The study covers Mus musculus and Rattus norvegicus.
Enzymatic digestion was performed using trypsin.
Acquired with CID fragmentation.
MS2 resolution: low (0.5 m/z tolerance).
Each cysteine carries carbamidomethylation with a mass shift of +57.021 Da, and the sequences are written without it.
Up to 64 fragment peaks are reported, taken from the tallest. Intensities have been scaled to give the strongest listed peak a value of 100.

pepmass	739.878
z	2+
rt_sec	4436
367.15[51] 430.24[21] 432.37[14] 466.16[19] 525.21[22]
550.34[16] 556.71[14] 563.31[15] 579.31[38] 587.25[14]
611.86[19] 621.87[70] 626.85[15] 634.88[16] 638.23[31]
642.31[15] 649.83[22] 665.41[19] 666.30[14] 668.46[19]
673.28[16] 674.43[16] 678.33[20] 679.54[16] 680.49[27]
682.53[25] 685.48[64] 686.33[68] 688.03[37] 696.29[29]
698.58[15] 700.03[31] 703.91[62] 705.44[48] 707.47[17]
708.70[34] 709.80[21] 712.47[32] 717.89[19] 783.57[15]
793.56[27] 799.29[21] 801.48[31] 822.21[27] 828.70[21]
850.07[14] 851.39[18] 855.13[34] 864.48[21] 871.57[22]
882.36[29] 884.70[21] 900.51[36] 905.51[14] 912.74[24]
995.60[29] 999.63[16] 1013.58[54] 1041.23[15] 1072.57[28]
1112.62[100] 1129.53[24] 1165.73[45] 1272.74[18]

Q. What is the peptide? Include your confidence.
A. SLLGPFADVLVCST
Posterior probability: 99%

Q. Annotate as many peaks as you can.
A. 367.15 [y3]; 466.16 [y4]; 579.31 [y5]; 678.33 [y6]; 864.48 [y8]; 1165.73 [y11]; 686.33 [b7]; 801.48 [b8]; 900.51 [b9]; 1013.58 [b10]; 1112.62 [b11]; 1272.74 [b12]; 668.46 [b7-18]; 995.60 [b10-18]

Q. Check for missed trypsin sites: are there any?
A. It has none.